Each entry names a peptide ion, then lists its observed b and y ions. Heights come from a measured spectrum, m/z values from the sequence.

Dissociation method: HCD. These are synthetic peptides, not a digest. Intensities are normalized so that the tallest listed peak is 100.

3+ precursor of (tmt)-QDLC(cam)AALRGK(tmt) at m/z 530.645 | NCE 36
```text
295.203 : 3 "y3++"
351.745 : 3 "y4++"
358.229 : 17 "b1"
376.276 : 13 "y1"
387.263 : 3 "y5++"
422.782 : 7 "y6++"
433.297 : 63 "y2"
473.256 : 67 "b2"
502.797 : 7 "y7++"
559.339 : 100 "y8++"
579.319 : 17 "b8++"
586.340 : 27 "b3"
607.829 : 3 "b9++"
616.853 : 53 "y9++"
746.370 : 23 "b4"
817.408 : 30 "b5"
888.445 : 37 "b6"
1001.529 : 7 "b7"
1004.587 : 3 "y7"
1232.698 : 3 "y9"
```

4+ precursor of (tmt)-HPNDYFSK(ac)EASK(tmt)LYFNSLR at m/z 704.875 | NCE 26
```text
347.180 : 36 "b4++"
367.229 : 34 "b1"
428.711 : 61 "b5++"
489.278 : 6 "y4"
502.245 : 30 "b6++"
545.761 : 9 "b7++"
576.328 : 10 "y12+++"
630.814 : 9 "b8++"
635.379 : 13 "y8++"
635.668 : 8 "b12+++"
636.346 : 17 "y5"
673.363 : 9 "b13+++"
678.896 : 31 "y9++"
693.352 : 13 "b4"
695.335 : 29 "b9++"
714.414 : 69 "y10++"
730.854 : 15 "b10++"
778.935 : 64 "y11++"
799.410 : 11 "y6"
817.423 : 11 "y18+++"
856.415 : 24 "b5"
863.988 : 33 "y12++"
907.504 : 100 "y13++"
912.494 : 10 "y7"
981.038 : 39 "y14++"
1003.484 : 16 "b6"
1090.516 : 11 "b7"
```

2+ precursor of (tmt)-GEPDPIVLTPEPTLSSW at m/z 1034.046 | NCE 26
```text
205.097 : 10 "y1"
292.129 : 12 "y2"
379.161 : 5 "y3"
416.234 : 15 "b2"
492.245 : 5 "y4"
628.314 : 62 "b4"
690.346 : 73 "y6"
725.367 : 2 "b5"
838.451 : 36 "b6"
916.441 : 70 "y8"
937.519 : 56 "b7"
1017.489 : 39 "y9"
1050.603 : 70 "b8"
1130.573 : 6 "y10"
1151.651 : 100 "b9"
1229.641 : 3 "y11"
1377.746 : 26 "b11"
1575.847 : 2 "b13"
```

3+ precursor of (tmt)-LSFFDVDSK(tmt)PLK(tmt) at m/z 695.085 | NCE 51
```text
343.254 : 90 "b1"
376.276 : 94 "y1"
430.286 : 100 "b2"
472.339 : 1 "y4++"
489.360 : 27 "y2"
515.855 : 6 "y5++"
577.355 : 33 "b3"
586.413 : 92 "y3"
680.416 : 1 "y8++"
724.423 : 12 "b4"
839.450 : 53 "b5"
938.518 : 4 "b6"
943.670 : 1 "y4"
1053.545 : 13 "b7"
1140.578 : 2 "b8"
```

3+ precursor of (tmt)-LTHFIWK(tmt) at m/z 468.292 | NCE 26
```text
281.681 : 2 "y2++"
291.184 : 49 "b3++"
338.223 : 3 "y3++"
343.254 : 1 "b1"
364.718 : 73 "b4++"
376.276 : 24 "y1"
411.757 : 1 "y4++"
421.260 : 20 "b5++"
444.302 : 8 "b2"
514.300 : 2 "b6++"
562.355 : 100 "y2"
581.361 : 55 "b3"
675.439 : 32 "y3"
728.429 : 11 "b4"
822.508 : 5 "y4"
841.513 : 2 "b5"
```